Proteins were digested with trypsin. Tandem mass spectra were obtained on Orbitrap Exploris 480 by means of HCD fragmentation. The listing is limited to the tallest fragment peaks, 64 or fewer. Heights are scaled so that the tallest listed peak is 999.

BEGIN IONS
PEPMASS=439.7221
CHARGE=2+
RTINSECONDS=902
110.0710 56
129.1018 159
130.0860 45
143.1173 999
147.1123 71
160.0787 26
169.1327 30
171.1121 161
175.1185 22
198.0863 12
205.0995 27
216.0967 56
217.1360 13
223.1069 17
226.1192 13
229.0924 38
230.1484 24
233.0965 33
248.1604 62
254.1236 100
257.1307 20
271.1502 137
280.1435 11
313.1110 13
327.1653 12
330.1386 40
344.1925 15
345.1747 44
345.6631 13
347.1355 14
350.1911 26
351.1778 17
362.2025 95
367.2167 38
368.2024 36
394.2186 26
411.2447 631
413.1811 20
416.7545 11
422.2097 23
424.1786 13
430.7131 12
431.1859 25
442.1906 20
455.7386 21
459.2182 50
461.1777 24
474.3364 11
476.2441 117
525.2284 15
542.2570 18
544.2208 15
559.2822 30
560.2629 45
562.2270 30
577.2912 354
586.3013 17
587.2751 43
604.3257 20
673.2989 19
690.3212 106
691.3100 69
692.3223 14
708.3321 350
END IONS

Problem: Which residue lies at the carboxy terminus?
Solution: Lysine, K.

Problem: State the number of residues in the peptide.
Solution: It has 8 residues.

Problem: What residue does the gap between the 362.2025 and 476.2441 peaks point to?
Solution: A residue mass of 114.0429, that of asparagine (N), matches the observed gap of 114.0416.

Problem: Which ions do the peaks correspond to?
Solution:
ion	m/z
a2	143.1173
y5	577.2912
y6	708.3321
b2	171.1121
y1-H2O	129.1018
y4	476.2441
y6-H2O	690.3212
y3	362.2025
y1	147.1123
y6-NH3	691.3100
y2	248.1604
int TN	216.0967
y4-NH3	459.2182
y1-NH3	130.0860
y5-NH3	560.2629
y3-NH3	345.1747
int TNN	330.1386
int NN	229.0924
int MT	233.0965
y5-H2O	559.2822
int MT-CO	205.0995
int TNNT	431.1859
y2-H2O	230.1484
int MTNN	461.1777
y3-H2O	344.1925
int MTN	347.1355
y6-H2O^2	345.6631
precursor-H2O^2	430.7131
int TN-H2O	198.0863
y5-H2O^2	280.1435

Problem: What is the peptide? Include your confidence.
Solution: GLMTNNTK
Assignment confidence: 99%

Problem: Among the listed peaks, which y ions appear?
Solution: y1, y2, y3, y4, y5 and y6.

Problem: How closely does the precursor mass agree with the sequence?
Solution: m/z calculated: 439.7237. Resulting error: -3.5 ppm.

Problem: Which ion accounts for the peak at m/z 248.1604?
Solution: m/z 248.1604 represents y2, namely the last 2 residues (TK), charge 1+.

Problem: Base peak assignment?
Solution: m/z: 143.1173 | Ion: a2 | Description: the first 2 residues (GL), charge 1+, minus CO